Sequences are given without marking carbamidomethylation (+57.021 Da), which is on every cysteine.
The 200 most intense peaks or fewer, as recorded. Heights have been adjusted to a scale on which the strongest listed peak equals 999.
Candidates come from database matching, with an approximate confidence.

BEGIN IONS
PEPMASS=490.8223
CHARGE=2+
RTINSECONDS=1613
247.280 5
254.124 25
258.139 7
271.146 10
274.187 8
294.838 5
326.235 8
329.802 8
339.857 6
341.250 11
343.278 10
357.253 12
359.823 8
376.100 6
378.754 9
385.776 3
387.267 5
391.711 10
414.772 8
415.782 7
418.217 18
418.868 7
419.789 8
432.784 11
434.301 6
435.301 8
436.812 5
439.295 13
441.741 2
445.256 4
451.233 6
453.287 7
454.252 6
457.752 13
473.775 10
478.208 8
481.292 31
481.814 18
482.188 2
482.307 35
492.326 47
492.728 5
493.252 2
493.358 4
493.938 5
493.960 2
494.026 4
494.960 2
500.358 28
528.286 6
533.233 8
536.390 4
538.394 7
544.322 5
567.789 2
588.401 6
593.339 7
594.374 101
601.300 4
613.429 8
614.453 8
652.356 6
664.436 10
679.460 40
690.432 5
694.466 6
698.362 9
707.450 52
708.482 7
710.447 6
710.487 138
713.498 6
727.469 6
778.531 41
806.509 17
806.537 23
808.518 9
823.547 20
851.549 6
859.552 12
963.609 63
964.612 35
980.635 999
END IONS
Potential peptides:
- NRPLLLVR, probability 99%
PTMs: none
Molecular formula: C44H81N15O10
Precursor error: +1.0 ppm
Share of listed intensity explained: 72%
Bond coverage: 5 of 7
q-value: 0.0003
Source protein: 2-hydroxy-6-oxo-6-phenylhexa-2,4-dienoate hydrolase (CCNA_03749, A0A0H3CDX7)
Residues: 240-247
Taxon: Caulobacter vibrioides
Interpreted peaks: 254.12 b2-NH3; 271.15 b2; 274.19 y2; 387.27 y3; 481.29 b4; 481.81 precursor-H2O++; 482.31 precursor-NH3++; 500.36 y4; 594.37 b5; 679.46 a6; 690.43 b6-NH3; 707.45 b6; 710.49 y6; 778.53 a7; 806.54 b7; 980.64 precursor

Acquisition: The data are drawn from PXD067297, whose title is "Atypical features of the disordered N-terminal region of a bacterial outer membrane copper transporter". The origin of the sample is Caulobacter vibrioides NA1000. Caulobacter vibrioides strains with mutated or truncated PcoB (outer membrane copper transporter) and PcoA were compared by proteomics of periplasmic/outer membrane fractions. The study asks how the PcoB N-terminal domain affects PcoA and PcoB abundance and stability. The sample: strain: NA1000; medium: PYE. The protein sample was treated with trypsin for digestion. Analysis was carried out on timsTOF Pro.